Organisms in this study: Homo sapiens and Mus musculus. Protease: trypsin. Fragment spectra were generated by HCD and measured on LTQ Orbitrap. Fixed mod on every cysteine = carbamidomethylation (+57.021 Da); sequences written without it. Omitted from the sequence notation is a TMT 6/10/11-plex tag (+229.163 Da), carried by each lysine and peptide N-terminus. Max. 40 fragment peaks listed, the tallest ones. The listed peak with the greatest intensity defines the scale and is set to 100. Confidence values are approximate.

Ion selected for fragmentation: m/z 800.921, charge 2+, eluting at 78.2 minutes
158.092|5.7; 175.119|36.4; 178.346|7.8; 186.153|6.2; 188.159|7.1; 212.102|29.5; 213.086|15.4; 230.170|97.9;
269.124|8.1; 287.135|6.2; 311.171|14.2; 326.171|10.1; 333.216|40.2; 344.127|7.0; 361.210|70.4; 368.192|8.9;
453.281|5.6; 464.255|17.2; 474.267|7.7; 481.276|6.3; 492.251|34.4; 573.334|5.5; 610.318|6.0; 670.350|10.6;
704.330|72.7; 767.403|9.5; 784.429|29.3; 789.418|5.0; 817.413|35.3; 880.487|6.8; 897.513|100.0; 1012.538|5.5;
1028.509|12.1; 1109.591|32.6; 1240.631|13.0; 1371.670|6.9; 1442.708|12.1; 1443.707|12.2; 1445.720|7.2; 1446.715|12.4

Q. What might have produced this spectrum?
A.
1) MMPDLPNVGLER	0.99

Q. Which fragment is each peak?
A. [(897.513, "y8"), (230.170, "cleaved tag"), (704.330, "b4"), (361.210, "b1"), (333.216, "a1"), (175.119, "y1"), (817.413, "b5"), (492.251, "b2"), (1109.591, "y10"), (212.102, "internal PN"), (784.429, "y7"), (464.255, "a2"), (213.086, "internal PD"), (311.171, "internal PNV"), (1240.631, "y11"), (1028.509, "b7"), (670.350, "y6-NH3"), (326.171, "internal PDL"), (767.403, "y7-NH3"), (368.192, "internal PNVG"), (474.267, "y4"), (344.127, "internal MPD"), (880.487, "y8-NH3"), (481.276, "internal PNVGL"), (287.135, "y2-NH3"), (610.318, "internal PNVGLE"), (158.092, "y1-NH3"), (1012.538, "y9"), (573.334, "y5"), (789.418, "a5")]

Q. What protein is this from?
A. Elongator complex protein 3 (ELP3, Q9H9T3, Homo sapiens), residues 285 to 296; number of other genes with the same peptide: 1.

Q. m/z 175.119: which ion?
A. The identity of the m/z 175.119 peak is y1: the last residue (R), charge 1+.